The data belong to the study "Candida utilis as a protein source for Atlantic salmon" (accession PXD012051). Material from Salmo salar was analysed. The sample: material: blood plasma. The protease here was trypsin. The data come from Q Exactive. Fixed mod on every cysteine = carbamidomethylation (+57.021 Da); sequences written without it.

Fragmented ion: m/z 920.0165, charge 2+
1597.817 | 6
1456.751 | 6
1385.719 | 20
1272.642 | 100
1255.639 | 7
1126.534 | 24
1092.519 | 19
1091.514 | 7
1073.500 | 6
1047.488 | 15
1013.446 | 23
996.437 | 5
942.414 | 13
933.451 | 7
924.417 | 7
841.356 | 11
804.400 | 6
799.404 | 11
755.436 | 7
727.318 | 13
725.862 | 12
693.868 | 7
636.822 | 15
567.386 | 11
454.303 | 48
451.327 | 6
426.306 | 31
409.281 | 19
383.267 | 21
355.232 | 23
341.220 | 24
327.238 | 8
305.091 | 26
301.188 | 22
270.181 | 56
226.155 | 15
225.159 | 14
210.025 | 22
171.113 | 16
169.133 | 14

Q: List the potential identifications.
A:
1. GLVLALPKNEEENTALK 99%

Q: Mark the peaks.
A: 171.113 = b2, 226.155 = int PK, 270.181 = b3, 383.267 = b4, 426.306 = a5, 454.303 = b5, 567.386 = b6, 636.822 = y11²⁺, 804.400 = y7, 933.451 = y8, 1047.488 = y9, 1272.642 = y11, 1385.719 = y12, 1456.751 = y13

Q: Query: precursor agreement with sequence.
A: The expected m/z is 920.0147, making the error +1.9 ppm.

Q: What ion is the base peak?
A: m/z 1272.642 represents y11, namely the last 11 residues (PKNEEENTALK), charge 1+.

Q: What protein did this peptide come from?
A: Mannose-binding protein C (MBL2, B5XEZ1), residues 149 to 165.